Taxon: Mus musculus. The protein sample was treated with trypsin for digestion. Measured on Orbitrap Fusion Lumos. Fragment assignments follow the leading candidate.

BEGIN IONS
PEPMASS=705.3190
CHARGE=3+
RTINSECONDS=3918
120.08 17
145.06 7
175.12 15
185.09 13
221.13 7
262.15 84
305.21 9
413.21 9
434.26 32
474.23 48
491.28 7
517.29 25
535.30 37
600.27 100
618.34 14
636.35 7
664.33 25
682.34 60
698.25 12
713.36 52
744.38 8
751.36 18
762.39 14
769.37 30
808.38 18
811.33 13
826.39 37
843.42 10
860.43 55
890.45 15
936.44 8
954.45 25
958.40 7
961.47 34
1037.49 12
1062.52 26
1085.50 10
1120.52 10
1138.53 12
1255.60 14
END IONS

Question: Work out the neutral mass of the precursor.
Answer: Mass (neutral) 2112.935 Da, computed as (m/z − 1.00728) × 3.

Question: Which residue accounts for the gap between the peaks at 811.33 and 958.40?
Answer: The spacing comes out at 147.07. That corresponds to phenylalanine (F), residue mass 147.07.

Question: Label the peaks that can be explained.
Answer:
mz,ion
175.12,y_1 +R
262.15,y_2 +S
474.23,y_4 +PD
698.25,y_6 +GS(+79.97)
811.33,y_7 +L
958.40,y_8 +F
434.26,b_1 +(+304.21)-E
535.30,b_2 +T
682.34,b_3 +M(+15.99)
769.37,b_4 +S
826.39,b_5 +G
954.45,b_6 +Q
600.27,y_6-H3PO4
713.36,y_7-H3PO4
860.43,y_8-H3PO4
961.47,y_9-H3PO4
1062.52,y_10-H3PO4
517.29,b_2-H2O
618.34,b_3-CH4SO
664.33,b_3-H2O
751.36,b_4-H2O
762.39,b_5-CH4SO
808.38,b_5-H2O
890.45,b_6-CH4SO
936.44,b_6-H2O
1037.49,b_7-H2O
1138.53,b_8-H2O
145.06,internal-SG
120.08,F immonium
305.21,whole tag

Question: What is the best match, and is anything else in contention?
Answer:
  (+304.21)-ETM(+15.99)SGQTTFLGS(+79.97)PDSR (0.99)

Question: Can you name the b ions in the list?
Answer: b1, b2, b3, b4, b5 and b6.

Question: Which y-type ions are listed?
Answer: y1, y2, y4, y6, y7 and y8.

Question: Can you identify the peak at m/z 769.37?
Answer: What appears at m/z 769.37 is b_4, namely the first 4 residues (ETMS), charge 1+.

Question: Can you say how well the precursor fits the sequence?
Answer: Expected m/z 705.3193; deviation -0.4 ppm.